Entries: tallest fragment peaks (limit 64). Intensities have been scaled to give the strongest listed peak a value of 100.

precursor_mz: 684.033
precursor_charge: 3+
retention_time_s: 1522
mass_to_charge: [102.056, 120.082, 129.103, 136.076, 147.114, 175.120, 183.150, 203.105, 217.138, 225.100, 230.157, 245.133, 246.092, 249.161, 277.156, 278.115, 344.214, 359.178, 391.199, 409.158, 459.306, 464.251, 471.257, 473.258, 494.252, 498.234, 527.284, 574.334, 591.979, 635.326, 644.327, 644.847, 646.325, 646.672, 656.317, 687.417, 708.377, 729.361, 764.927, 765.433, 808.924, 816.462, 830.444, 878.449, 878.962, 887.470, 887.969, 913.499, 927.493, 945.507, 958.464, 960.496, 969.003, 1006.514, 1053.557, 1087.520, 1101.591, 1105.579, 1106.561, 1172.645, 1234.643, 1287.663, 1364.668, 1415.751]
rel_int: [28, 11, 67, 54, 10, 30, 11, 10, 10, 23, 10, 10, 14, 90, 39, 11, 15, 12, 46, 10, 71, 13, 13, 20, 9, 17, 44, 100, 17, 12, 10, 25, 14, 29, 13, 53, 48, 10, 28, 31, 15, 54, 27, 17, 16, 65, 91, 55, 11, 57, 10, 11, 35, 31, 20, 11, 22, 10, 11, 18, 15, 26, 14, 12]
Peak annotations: 175.120 is y1 +R, 459.306 is y4 +GVK, 230.157 is y4(2+), 574.334 is y5 +D, 687.417 is y6 +I, 344.214 is y6(2+), 816.462 is y7 +E, 945.507 is y8 +E, 473.258 is y8(2+), 1101.591 is y10 +GV, 1172.645 is y11 +A, 1287.663 is y12 +D, 644.327 is y12(2+), 1415.751 is y13 +K, 708.377 is y13(2+), 764.927 is y14(2+) +I, 830.444 is y15(2+) +M, 887.470 is y16(2+) +N, 591.979 is y16(3+), 969.003 is y17(2+) +Y, 277.156 is b2 +IY, 391.199 is b3 +N, 635.326 is b5 +MI, 878.449 is b7 +KD, 1006.514 is b9 +AG, 1105.579 is b10 +V, 927.493 is y8-18, 464.251 is y8-18(2+), 878.962 is y16-17(2+), 960.496 is y17-17(2+), 249.161 is a2, 217.138 is int(MI-28), 245.133 is int(MI), 246.092 is int(NM), 278.115 is int(YN), 359.178 is int(NMI), 409.158 is int(YNM), 102.056 is Imm-E, 136.076 is Imm-Y, 765.433 is y14(2+) 13C, 887.969 is y16(2+) 13C
Best hit: IYNMIKDAGVEEIDGVKR [very strong]
Elemental formula: C89H148N24O29S; Bond coverage: 15 of 17; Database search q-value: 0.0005; Precursor neutral mass: 2049.077 Da; Residues whose order the peaks leave open: G15-K17

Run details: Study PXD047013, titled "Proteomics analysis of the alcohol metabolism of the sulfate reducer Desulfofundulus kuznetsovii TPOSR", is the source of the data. Sample from Desulfofundulus sp. TPOSR. Recorded for this sample: strain: TPOSR (DSM 110707); genome: GCF_011393055.1; material: cells; treatment: methanol (20 mM) as electron donor; time: mid-exponential phase. Peptides were produced with trypsin as the protease. MS/MS on Orbitrap Exploris 480, fragmentation by HCD.